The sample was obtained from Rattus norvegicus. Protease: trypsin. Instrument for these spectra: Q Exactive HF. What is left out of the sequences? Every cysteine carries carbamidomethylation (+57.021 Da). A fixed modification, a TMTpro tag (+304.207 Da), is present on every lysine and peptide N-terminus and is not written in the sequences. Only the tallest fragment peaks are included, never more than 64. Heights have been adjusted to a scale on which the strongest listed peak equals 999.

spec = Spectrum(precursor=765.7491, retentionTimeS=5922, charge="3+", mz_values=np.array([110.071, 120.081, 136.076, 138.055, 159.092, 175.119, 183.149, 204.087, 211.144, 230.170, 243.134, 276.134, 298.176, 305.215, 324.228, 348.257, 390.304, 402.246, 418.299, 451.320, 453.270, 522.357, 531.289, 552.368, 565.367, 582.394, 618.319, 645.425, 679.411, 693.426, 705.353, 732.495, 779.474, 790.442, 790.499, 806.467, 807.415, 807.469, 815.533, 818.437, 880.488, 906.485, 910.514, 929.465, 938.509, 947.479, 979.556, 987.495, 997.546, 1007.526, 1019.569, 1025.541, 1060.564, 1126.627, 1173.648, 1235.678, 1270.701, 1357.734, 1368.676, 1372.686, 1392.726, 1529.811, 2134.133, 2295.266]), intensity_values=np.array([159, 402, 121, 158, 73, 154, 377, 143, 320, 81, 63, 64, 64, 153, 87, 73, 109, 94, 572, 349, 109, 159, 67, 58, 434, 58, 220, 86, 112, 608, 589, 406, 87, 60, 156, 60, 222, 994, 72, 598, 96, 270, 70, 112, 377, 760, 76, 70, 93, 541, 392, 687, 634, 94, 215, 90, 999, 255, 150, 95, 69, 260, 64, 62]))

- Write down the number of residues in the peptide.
  It has 17 residues.

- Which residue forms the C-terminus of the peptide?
  R = arginine.

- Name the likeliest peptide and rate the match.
  IFQNMSPLLELSSENLR, high

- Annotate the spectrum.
  120.081 (imm F), 175.119 (y1), 183.149 (internal PL-CO), 211.144 (internal PL), 243.134 (internal LE), 276.134 (internal FQ), 298.176 (internal SPL), 305.215 (tag ion), 324.228 (internal PLL), 390.304 (a1), 402.246 (y3), 418.299 (b1), 453.270 (internal PLLE), 531.289 (y4), 565.367 (b2), 618.319 (y5), 693.426 (b3), 705.353 (y6), 779.474 (a4), 790.442 (b4-NH3), 807.469 (b4), 818.437 (y7), 910.514 (a5), 929.465 (y8-H2O), 938.509 (b5), 947.479 (y8), 997.546 (a6), 1007.526 (b6-H2O), 1025.541 (b6), 1060.564 (y9), 1173.648 (y10), 1235.678 (b8), 1270.701 (y11), 1357.734 (y12)

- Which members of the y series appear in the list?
  y1, y3, y4, y5, y6, y7, y8, y9, y10, y11 and y12.

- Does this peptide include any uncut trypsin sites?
  Missed cleavages: none.

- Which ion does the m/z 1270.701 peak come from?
  The peak at m/z 1270.701 belongs to y11, i.e. the last 11 residues (PLLELSSENLR), charge 1+.